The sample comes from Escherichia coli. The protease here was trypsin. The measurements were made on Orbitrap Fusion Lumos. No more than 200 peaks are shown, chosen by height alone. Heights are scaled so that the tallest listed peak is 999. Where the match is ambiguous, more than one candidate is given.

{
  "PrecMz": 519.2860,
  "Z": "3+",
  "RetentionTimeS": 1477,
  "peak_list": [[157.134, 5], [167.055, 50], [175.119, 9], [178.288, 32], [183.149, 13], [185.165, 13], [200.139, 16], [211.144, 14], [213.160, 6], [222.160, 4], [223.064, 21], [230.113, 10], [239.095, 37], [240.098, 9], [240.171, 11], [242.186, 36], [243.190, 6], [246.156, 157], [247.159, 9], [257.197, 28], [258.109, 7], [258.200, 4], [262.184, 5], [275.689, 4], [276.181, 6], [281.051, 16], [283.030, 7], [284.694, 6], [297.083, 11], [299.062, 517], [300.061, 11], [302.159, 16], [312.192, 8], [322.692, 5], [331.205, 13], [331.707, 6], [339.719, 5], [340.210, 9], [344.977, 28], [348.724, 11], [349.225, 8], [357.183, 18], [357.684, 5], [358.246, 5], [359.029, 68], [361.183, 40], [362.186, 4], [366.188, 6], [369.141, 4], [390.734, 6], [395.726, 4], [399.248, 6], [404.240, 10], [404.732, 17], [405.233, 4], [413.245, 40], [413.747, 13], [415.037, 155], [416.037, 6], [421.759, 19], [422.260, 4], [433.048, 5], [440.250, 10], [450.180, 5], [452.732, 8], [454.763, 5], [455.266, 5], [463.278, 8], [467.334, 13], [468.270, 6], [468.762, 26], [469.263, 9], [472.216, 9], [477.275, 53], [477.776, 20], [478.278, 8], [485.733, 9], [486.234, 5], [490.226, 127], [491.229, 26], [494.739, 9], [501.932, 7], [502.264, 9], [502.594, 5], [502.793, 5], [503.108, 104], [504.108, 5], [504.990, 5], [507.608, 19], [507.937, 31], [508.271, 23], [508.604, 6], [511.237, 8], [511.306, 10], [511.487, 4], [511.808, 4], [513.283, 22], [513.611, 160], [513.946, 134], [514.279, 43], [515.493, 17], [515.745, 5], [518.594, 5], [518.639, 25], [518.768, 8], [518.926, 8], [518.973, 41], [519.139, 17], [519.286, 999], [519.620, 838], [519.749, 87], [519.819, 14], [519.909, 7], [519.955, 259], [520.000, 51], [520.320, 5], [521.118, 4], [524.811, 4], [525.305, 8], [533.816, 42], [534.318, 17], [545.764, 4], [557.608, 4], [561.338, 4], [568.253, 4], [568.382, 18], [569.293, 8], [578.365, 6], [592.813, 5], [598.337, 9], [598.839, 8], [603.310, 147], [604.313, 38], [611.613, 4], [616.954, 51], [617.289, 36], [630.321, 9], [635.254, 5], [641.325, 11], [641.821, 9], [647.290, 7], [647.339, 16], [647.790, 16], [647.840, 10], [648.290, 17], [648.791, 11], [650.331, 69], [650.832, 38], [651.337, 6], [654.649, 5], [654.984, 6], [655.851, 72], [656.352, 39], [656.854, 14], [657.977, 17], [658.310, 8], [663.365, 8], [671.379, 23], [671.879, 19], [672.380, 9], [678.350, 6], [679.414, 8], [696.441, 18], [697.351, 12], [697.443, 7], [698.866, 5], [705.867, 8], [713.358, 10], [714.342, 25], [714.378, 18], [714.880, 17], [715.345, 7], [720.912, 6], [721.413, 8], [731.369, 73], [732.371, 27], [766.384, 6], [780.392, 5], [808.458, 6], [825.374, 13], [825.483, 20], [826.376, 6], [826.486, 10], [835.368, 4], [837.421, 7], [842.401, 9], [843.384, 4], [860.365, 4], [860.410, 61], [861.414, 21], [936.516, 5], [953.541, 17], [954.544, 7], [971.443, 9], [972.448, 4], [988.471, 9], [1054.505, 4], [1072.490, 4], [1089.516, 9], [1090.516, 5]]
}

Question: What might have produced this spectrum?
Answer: KKPLTQEQLEDAR
Estimated confidence: 99%

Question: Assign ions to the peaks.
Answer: 175.12 -> y1, 183.15 -> int. PL-CO, 211.14 -> int. PL, 230.11 -> int. TQ, 240.10 -> int. QE-H2O, 240.17 -> b2-NH3, 246.16 -> y2, 247.16 -> y2 iso1, 257.20 -> b2, 258.11 -> int. QE, 258.20 -> b2 iso1, 275.69 -> b5-H2O++, 276.18 -> b5-NH3++, 284.69 -> b5++, 302.16 -> y5++, 312.19 -> int. PLT, 339.72 -> b6-H2O++, 340.21 -> b6-NH3++, 348.72 -> b6++, 349.23 -> b6++ iso1, 357.18 -> y6-H2O++, 357.68 -> y6-H2O++ iso1, 361.18 -> y3, 362.19 -> y3 iso1, 366.19 -> y6++, 404.24 -> b7-H2O++, 404.73 -> b7-NH3++, 405.23 -> b7-NH3++ iso1, 413.25 -> b7++, 413.75 -> b7++ iso1, 440.25 -> int. PLTQ, 467.33 -> b4, 468.27 -> b8-H2O++, 468.76 -> b8-NH3++, 469.26 -> b8-NH3++ iso1, 472.22 -> y4-H2O, 477.28 -> b8++, 477.78 -> b8++ iso1, 478.28 -> b8++ iso2, 485.73 -> y8-H2O++, 486.23 -> y8-H2O++ iso1, 490.23 -> y4, 491.23 -> y4 iso1, 494.74 -> y8++, 513.28 -> precursor-H2O+++, 513.61 -> precursor-NH3+++, 513.95 -> precursor-NH3+++ iso1, 514.28 -> precursor-NH3+++ iso2, 519.29 -> precursor+++, 519.62 -> precursor+++ iso1, 524.81 -> b9-H2O++, 525.31 -> b9-NH3++, 533.82 -> b9++, 534.32 -> b9++ iso1, 568.38 -> b5, 569.29 -> int. PLTQE, 598.34 -> b10++, 598.84 -> b10++ iso1, 603.31 -> y5, 604.31 -> y5 iso1, 641.33 -> y11-H2O++, 647.34 -> b11-NH3++, 647.84 -> b11-NH3++ iso1, 650.33 -> y11++, 650.83 -> y11++ iso1, 651.34 -> y11++ iso2, 655.85 -> b11++, 656.35 -> b11++ iso1, 656.85 -> b11++ iso2, 679.41 -> b6-NH3, 696.44 -> b6, 697.35 -> int. PLTQEQ, 697.44 -> b6 iso1, 705.87 -> y12-NH3++, 713.36 -> y6-H2O, 714.34 -> y6-NH3, 714.38 -> y12++, 714.88 -> y12++ iso1, 715.35 -> y6-NH3 iso1, 731.37 -> y6, 732.37 -> y6 iso1, 808.46 -> b7-NH3, 825.48 -> b7, 826.49 -> b7 iso1, 842.40 -> y7-H2O, 843.38 -> y7-NH3, 860.41 -> y7, 861.41 -> y7 iso1, 936.52 -> b8-NH3, 953.54 -> b8, 954.54 -> b8 iso1, 971.44 -> y8-NH3, 972.45 -> y8-NH3 iso1, 988.47 -> y8, 1072.49 -> y9-NH3, 1089.52 -> y9, 1090.52 -> y9 iso1

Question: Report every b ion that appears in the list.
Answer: b2, b4, b5, b6, b7, b8, b9, b10 and b11.

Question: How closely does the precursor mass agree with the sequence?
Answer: Calculated m/z 519.2861 implies an error of -0.3 ppm.